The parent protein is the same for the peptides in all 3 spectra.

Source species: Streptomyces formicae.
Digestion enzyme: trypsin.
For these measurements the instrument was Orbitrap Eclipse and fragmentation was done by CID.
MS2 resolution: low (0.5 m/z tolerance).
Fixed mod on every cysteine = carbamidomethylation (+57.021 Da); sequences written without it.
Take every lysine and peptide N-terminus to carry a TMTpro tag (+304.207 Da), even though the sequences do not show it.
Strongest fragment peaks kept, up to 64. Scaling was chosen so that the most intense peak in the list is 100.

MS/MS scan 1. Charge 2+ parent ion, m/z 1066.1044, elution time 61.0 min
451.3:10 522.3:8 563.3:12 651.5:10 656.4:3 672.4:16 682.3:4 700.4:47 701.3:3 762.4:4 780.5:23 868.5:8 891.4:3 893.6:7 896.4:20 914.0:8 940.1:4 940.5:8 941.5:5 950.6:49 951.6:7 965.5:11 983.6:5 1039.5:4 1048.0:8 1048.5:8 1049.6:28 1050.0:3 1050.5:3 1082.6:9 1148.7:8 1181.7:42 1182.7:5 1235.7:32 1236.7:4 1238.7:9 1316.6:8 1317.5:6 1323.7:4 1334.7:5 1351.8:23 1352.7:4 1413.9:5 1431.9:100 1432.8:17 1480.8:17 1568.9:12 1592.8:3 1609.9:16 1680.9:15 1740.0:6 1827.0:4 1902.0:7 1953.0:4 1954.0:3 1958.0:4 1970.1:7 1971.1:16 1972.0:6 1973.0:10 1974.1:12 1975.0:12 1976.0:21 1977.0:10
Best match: SGNHPVSVVGIEEAK (99%)
Peak annotations:
451.3 10 y1+
522.3 8 y2+
563.3 12 b3+
651.5 10 y3+
656.4 3 ?
672.4 16 a4+
682.3 4 b4-H2O+
700.4 47 b4+
701.3 3 b4+ 13C
762.4 4 y4-H2O+
780.5 23 y4+
868.5 8 a6+
891.4 3 ?
893.6 7 y5+
896.4 20 b6+
914.0 8 ?
940.1 4 ?
940.5 8 ?
941.5 5 ?
950.6 49 y6+
951.6 7 y6+ 13C
965.5 11 b7-H2O+
983.6 5 b7+
1039.5 4 ?
1048.0 8 ?
1048.5 8 ?
1049.6 28 y7+
1050.0 3 ?
1050.5 3 ?
1082.6 9 b8+
1148.7 8 y8+
1181.7 42 b9+
1182.7 5 b9+ 13C
1235.7 32 y9+
1236.7 4 y9+ 13C
1238.7 9 b10+
1316.6 8 ?
1317.5 6 ?
1323.7 4 a11+
1334.7 5 ?
1351.8 23 b11+
1352.7 4 b11+ 13C
1413.9 5 y11-H2O+
1431.9 100 y11+
1432.8 17 y11+ 13C
1480.8 17 b12+
1568.9 12 y12+
1592.8 3 b13-NH3+
1609.9 16 b13+
1680.9 15 b14+
1740.0 6 y14+
1827.0 4 ?
1902.0 7 ?
1953.0 4 ?
1954.0 3 ?
1958.0 4 ?
1970.1 7 ?
1971.1 16 ?
1972.0 6 ?
1973.0 10 ?
1974.1 12 ?
1975.0 12 ?
1976.0 21 ?
1977.0 10 ?

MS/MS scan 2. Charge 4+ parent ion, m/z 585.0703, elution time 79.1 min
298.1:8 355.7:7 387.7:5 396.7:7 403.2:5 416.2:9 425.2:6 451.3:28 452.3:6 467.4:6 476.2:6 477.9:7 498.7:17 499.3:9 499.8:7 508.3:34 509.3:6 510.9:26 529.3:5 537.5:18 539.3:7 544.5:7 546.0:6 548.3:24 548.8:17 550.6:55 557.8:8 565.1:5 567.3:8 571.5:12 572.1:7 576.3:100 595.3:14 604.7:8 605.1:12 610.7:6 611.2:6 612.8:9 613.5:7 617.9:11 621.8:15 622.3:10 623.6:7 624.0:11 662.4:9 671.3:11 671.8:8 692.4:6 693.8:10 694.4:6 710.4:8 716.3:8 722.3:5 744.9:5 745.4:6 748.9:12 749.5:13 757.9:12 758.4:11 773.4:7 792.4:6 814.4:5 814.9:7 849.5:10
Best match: TLDGTGFVQYGALDSGK (99%)
Peak annotations:
298.1 8 y3++
355.7 7 ?
387.7 5 ?
396.7 7 ?
403.2 5 ?
416.2 9 ?
425.2 6 ?
451.3 28 y1+
452.3 6 y1+ 13C
467.4 6 ?
476.2 6 ?
477.9 7 ?
498.7 17 ?
499.3 9 ?
499.8 7 ?
508.3 34 y2+
509.3 6 y2+ 13C
510.9 26 ?
529.3 5 ?
537.5 18 ?
539.3 7 ?
544.5 7 ?
546.0 6 ?
548.3 24 b8++
548.8 17 ?
550.6 55 ?
557.8 8 y8++
565.1 5 ?
567.3 8 ?
571.5 12 ?
572.1 7 ?
576.3 100 ?
595.3 14 y3+
604.7 8 ?
605.1 12 ?
610.7 6 ?
611.2 6 ?
612.8 9 b9++ or y9-H2O++
613.5 7 ?
617.9 11 ?
621.8 15 y9++
622.3 10 ?
623.6 7 ?
624.0 11 ?
662.4 9 ?
671.3 11 y10++
671.8 8 ?
692.4 6 y4-H2O+
693.8 10 b10++
694.4 6 ?
710.4 8 y4+
716.3 8 ?
722.3 5 ?
744.9 5 y11++
745.4 6 ?
748.9 12 b12-H2O++
749.5 13 ?
757.9 12 b12++
758.4 11 ?
773.4 7 y12++
792.4 6 b5+
814.4 5 ?
814.9 7 ?
849.5 10 b6+

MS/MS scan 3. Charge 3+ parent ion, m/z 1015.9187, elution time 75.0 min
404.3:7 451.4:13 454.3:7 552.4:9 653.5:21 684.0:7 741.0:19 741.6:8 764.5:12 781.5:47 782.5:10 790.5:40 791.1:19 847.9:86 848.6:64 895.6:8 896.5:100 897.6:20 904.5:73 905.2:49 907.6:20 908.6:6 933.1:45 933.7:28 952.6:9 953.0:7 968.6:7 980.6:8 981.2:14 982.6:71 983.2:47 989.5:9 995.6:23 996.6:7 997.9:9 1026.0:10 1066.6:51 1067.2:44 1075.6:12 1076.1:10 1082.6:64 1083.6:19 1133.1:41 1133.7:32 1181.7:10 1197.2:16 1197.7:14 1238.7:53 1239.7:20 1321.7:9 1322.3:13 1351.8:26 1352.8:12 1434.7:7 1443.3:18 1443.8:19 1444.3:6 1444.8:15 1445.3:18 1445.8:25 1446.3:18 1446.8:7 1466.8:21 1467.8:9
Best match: VAKPTFNNVDIGVSVDQTTK (99%)
Peak annotations:
404.3 7 b1+
451.4 13 y1+
454.3 7 b3++
552.4 9 y2+
653.5 21 y3+
684.0 7 b7++
741.0 19 b8++
741.6 8 ?
764.5 12 y4-NH3+
781.5 47 y4+
782.5 10 y4+ 13C
790.5 40 b9++
791.1 19 ?
847.9 86 b10++
848.6 64 ?
895.6 8 b11-H2O++
896.5 100 y5+
897.6 20 ?
904.5 73 b11++
905.2 49 ?
907.6 20 b3+
908.6 6 b3+ 13C
933.1 45 b12++
933.7 28 ?
952.6 9 ?
953.0 7 ?
968.6 7 ?
980.6 8 ?
981.2 14 ?
982.6 71 b13++
983.2 47 ?
989.5 9 ?
995.6 23 y6+
996.6 7 y6+ 13C
997.9 9 ?
1026.0 10 b14++
1066.6 51 b15-H2O++
1067.2 44 ?
1075.6 12 b15++
1076.1 10 ?
1082.6 64 y7+
1083.6 19 y7+ 13C
1133.1 41 b16++
1133.7 32 ?
1181.7 10 y8+
1197.2 16 b17++
1197.7 14 ?
1238.7 53 y9+
1239.7 20 y9+ 13C
1321.7 9 y19++
1322.3 13 ?
1351.8 26 y10+
1352.8 12 y10+ 13C
1434.7 7 ?
1443.3 18 ?
1443.8 19 ?
1444.3 6 ?
1444.8 15 ?
1445.3 18 ?
1445.8 25 ?
1446.3 18 ?
1446.8 7 ?
1466.8 21 y11+
1467.8 9 y11+ 13C

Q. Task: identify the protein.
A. Cholesterol esterase (KY5_5546, A0A291QGF0).

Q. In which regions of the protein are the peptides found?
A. TLDGTGFVQYGALDSGK (54-70), SGNHPVSVVGIEEAK (71-85), VAKPTFNNVDIGVSVDQTTK (131-150).

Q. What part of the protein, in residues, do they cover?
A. Of 206 residues, they cover 52 (25%).